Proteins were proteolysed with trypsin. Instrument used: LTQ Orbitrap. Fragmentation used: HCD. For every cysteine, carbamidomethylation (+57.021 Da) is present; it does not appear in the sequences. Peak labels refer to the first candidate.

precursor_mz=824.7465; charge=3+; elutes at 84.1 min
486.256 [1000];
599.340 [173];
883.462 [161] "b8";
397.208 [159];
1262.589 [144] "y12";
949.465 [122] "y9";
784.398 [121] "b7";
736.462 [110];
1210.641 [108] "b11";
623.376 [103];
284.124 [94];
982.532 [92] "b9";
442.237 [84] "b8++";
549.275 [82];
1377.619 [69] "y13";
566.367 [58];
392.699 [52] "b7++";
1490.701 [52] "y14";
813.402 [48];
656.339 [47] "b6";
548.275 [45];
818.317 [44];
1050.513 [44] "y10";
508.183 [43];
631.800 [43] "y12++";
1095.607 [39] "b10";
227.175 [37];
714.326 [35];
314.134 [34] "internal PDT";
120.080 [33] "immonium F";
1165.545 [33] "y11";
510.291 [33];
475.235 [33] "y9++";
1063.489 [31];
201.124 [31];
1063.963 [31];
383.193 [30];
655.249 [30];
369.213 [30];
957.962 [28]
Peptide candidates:
1. DRDGLVQVVIDPDTPEAFATADK: 90%
PTMs: none; Chemical formula: C107H170N28O39; Error: -0.1 ppm; Share of listed intensity explained: 37%; Measured neutral mass: 2471.218 Da; Order taken from the database: D1-V6, P15-K23